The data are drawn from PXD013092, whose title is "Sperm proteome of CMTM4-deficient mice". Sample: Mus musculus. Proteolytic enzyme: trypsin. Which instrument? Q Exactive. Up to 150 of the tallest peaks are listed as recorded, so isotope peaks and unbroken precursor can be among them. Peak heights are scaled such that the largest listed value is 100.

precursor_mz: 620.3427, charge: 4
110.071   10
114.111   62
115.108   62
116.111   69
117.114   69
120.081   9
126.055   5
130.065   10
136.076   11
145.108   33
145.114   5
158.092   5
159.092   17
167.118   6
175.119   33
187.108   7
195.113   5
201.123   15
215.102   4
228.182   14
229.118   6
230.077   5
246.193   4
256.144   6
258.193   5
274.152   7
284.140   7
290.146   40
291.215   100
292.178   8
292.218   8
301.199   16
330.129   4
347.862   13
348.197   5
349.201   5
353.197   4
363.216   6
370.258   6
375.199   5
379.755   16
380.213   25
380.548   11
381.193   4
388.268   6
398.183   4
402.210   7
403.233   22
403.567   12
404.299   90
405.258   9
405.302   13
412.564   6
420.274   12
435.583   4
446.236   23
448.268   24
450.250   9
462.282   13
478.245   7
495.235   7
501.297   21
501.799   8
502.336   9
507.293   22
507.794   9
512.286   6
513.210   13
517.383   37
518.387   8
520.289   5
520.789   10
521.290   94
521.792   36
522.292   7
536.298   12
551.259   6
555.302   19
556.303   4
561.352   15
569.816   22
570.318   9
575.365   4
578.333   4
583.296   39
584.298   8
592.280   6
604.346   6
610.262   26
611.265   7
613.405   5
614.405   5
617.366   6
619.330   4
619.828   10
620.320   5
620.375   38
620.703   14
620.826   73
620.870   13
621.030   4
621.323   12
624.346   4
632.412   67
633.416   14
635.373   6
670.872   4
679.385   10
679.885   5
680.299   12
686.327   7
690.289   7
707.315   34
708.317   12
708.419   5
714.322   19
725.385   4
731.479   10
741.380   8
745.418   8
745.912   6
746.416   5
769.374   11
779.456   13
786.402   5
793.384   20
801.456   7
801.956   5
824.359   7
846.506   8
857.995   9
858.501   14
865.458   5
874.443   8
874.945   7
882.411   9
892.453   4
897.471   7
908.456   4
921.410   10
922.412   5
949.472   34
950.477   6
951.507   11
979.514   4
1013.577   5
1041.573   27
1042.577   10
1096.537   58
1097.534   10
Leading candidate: (+144.10)-ETAHWK(+144.10)PPPWNDVDILK(+144.10)
Assignment confidence: 0.99
Alternative assignments: none found
Theoretical neutral mass: 2477.3432 Da; Bonds covered: 14 of 16; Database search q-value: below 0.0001; Source protein: NADH dehydrogenase [ubiquinone] iron-sulfur protein 2, mitochondrial (Ndufs2, Q91WD5); Taxon: Mus musculus; Precursor neutral mass: 2477.342 Da; Order not fixed by the main ion series: P9-N11
What each peak is: 110.071 imm. H, 114.111 tag reporter, 115.108 tag reporter, 116.111 tag reporter, 117.114 tag reporter, 145.108 intact tag, 159.092 imm. W, 167.118 int PP-CO, 187.108 int DV-CO, 195.113 int PP, 201.123 int DI-CO, 215.102 int DV, 229.118 int DI, 230.077 int ND, 256.144 int PW-CO, 274.152 b1, 284.140 int PW, 291.215 y1, 292.218 y1 iso1, 330.129 int DVD, 347.862 b6^3, 348.197 b6^3 iso1, 370.258 int K(+144.10)P, 375.199 b2, 380.213 b7^3, 380.548 b7^3 iso1, 381.193 int PPW, 398.183 int PWN, 404.299 y2, 405.302 y2 iso1, 412.564 b8^3, 446.236 b3, 478.245 int PPPW, 495.235 int PPWN, 512.286 b6-H2O^2, 513.210 int PWND, 517.383 y3, 518.387 y3 iso1, 521.290 b6^2, 521.792 b6^2 iso1, 522.292 b6^2 iso2, 555.302 a4, 556.303 a4 iso1, 569.816 b7^2, 570.318 b7^2 iso1, 583.296 b4, 584.298 b4 iso1, 610.262 int PPWND, 611.265 int PPWND iso1, 632.412 y4, 633.416 y4 iso1, 670.872 y10^2, 707.315 int PPPWND, 708.317 int PPPWND iso1, 731.479 y5, 741.380 a5, 769.374 b5, 846.506 y6, 874.443 b12^2, 874.945 b12^2 iso1, 1013.577 a6, 1041.573 b6, 1042.577 b6 iso1